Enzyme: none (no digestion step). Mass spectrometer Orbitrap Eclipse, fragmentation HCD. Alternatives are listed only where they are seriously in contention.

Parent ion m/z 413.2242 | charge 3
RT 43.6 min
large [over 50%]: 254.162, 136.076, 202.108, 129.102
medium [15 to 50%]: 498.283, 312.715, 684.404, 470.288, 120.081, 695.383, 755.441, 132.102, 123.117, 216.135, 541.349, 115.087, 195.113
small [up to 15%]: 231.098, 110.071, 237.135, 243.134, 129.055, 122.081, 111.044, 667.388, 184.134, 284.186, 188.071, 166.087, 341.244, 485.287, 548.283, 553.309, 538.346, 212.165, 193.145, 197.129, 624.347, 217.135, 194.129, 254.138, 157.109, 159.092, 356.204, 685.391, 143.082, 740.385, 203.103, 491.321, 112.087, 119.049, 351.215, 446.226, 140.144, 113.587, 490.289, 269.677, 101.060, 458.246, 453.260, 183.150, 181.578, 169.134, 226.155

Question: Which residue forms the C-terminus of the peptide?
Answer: L/I, leucine or isoleucine.

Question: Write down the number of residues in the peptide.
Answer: Its length is 10 residues.

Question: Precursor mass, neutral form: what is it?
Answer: It comes to 1236.651 Da, via (m/z − 1.00728) × 3.

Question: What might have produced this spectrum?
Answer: RPPFYSKTEL (99%)

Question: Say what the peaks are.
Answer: y1 (132.102), y4 (490.289), y6 (740.385), b2 (254.162), b3 (351.215), b4 (498.283), y2-H2O (243.134), b2-NH3 (237.135), a4 (470.288), internal-SKTE (446.226), Imm-R-NH3 (112.087), Imm-F (120.081), Imm-Y (136.076)

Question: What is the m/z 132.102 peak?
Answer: mz=132.102; ion=y1; description=the last residue (L), charge 1+

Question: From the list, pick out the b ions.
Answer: b2, b3 and b4.

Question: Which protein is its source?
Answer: Cadherin-like and PC-esterase domain-containing protein 1 (CPED1, A4D0V7), residues 103 to 112.

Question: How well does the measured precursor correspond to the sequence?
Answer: The calculated value is m/z 413.2240, and the resulting error is +0.4 ppm.